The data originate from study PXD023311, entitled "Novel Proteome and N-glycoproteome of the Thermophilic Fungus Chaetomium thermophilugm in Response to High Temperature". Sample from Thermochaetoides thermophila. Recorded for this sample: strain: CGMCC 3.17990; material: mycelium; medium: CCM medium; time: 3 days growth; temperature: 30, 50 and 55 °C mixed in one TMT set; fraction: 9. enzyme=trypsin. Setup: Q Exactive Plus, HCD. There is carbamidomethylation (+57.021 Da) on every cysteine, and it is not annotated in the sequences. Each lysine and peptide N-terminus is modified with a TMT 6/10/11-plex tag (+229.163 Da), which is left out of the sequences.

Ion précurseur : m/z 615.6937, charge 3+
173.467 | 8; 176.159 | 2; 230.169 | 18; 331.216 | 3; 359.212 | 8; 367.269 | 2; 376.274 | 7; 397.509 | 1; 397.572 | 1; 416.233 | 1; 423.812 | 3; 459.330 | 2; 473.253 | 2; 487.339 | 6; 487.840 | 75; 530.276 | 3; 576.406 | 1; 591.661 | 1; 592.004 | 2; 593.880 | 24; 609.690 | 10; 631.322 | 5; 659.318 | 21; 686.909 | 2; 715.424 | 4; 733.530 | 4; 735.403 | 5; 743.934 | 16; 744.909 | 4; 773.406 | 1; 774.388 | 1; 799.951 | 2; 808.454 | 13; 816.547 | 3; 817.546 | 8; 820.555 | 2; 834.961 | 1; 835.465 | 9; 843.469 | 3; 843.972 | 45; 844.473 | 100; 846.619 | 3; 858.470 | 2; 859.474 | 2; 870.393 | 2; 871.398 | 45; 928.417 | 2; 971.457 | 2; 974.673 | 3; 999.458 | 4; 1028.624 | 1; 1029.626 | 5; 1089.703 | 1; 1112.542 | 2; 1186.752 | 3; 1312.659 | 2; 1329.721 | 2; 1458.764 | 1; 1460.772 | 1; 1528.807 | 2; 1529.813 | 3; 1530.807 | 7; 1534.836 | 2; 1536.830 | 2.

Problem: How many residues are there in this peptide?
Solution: 12 amino acid residues.

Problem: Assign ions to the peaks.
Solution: 376.274 y1 | 733.530 y2 | 367.269 y2++ | 846.619 y3 | 423.812 y3++ | 459.330 y4++ | 974.673 y5 | 487.840 y5++ | 1089.703 y6 | 1186.752 y7 | 593.880 y7++ | 686.909 y9++ | 715.424 y10++ | 743.934 y11++ | 359.212 b1 | 416.233 b2 | 473.253 b3 | 530.276 b4 | 659.318 b5 | 871.398 b7 | 928.417 b8 | 999.458 b9 | 1112.542 b10 | 735.403 b11++ | 331.216 a1 | 631.322 a5 | 971.457 a9 | 609.690 parent-H2O+++ | 230.169 intact tag

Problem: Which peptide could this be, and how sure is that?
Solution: {"EGGGEPDGALKK": "99%"}

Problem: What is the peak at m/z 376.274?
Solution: The peak at m/z 376.274 is assigned to y1, which represents the last residue (K), charge 1+.

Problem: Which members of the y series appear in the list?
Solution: y1, y2, y3, y4, y5, y6, y7, y9, y10 and y11.

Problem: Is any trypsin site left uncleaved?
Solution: No cut occurred after K11, so the count is 1.